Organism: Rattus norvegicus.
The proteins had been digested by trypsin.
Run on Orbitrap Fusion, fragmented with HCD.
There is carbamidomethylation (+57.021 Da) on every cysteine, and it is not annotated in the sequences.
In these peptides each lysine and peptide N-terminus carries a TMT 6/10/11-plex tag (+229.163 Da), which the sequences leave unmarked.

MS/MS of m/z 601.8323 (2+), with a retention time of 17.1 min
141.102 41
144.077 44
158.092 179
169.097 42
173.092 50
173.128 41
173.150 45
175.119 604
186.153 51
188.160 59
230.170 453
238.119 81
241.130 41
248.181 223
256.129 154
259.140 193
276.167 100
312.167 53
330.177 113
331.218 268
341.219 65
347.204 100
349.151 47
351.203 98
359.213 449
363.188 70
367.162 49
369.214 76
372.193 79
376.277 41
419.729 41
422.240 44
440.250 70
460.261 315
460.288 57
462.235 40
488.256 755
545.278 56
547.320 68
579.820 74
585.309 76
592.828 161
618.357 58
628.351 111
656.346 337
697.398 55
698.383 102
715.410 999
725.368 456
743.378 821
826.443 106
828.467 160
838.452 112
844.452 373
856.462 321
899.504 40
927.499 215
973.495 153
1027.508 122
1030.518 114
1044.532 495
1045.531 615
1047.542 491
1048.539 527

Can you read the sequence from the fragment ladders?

The uncharged mass of the precursor at m/z 601.8323 (2+) is 1201.650 Da.

y fragments, read from the C-terminus, starting with one water and one proton (19.018):
y1 175.119: +156.101 = R
y2 276.167: +101.048 = T
y3 347.204: +71.037 = A
y4 460.288: +113.084 = L/I
y5 547.320: +87.032 = S
y6 618.357: +71.037 = A
y7 715.410: +97.053 = P
y8 844.452: +129.042 = E
Whole peptide (MH+) minus the last y ion: 358.21 = E with the terminal +229.16

Series: b; read from: N-terminus; start: a proton (1.007):
b1 359.213: +358.206 = E with the terminal +229.16
b2 488.256: +129.043 = E
b3 585.309: +97.053 = P
b4 656.346: +71.037 = A
b5 743.378: +87.032 = S
b6 856.462: +113.084 = L/I
b7 927.499: +71.037 = A
How far from the last b ion to MH+ minus water? 257.15 = a gap that fits R + T (order open)

The match is EEPASLATR (calculated mass 1201.651 Da). These steps cannot tell L from I.

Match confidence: high
Annotation: PA-28 internal = 141.10; y1-17 = 158.09; PA internal = 169.10; AT internal = 173.09; y1 = 175.12; tag ion = 230.17; PAS-18 internal = 238.12; PAS internal = 256.13; y2-17 = 259.14; y2 = 276.17; y3-17 = 330.18; a1 = 331.22; y3 = 347.20; b1 = 359.21; PASL internal = 369.21; PASLA internal = 440.25; a2 = 460.26; y4 = 460.29; b2 = 488.26; y5 = 547.32; b3 = 585.31; parent-18(2+) = 592.83; y6 = 618.36; a4 = 628.35; b4 = 656.35; y7-18 = 697.40; y7-17 = 698.38; y7 = 715.41; b5-18 = 725.37; b5 = 743.38; y8-18 = 826.44; a6 = 828.47; b6-18 = 838.45; y8 = 844.45; b6 = 856.46; a7 = 899.50; b7 = 927.50